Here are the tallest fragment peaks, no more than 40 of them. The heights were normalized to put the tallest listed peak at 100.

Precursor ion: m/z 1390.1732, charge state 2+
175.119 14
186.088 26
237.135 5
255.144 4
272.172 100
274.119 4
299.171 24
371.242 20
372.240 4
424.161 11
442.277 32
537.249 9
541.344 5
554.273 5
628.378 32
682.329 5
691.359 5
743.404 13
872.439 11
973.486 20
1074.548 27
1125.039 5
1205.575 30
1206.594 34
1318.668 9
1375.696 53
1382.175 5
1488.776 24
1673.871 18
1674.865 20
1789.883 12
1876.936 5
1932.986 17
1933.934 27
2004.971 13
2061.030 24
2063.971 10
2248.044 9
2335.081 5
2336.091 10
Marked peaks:
175.12,y1
272.17,y2
371.24,y3
442.28,y4
541.34,y5
628.38,y6
743.40,y7
872.44,y8
973.49,y9
1074.55,y10
1205.58,y11
1318.67,y12
1375.70,y13
1488.78,y14
1673.87,y16
186.09,b2
299.17,b3
255.14,y2-NH3
274.12,internal SW
1674.87,y16 isotope
ID: GQLFSWGAGSDGQLGLMTTEDSVAVPR
Confidence: 99%
PTMs: none | Molecular formula: C120H187N33O41S | Precursor error: +1.3 ppm | Share of listed intensity explained: 69% | Bond coverage: 17 of 26 | Protein: Probable E3 ubiquitin-protein ligase HERC3 (HERC3, Q15034) | Residues: 103-129 | Taxon: Homo sapiens | Measured neutral mass: 2778.332 Da | Order taken from the database: G1-Q2, F4-D11, G12-Q13

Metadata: Species sampled: Homo sapiens. enzyme=trypsin. Frag. method: HCD.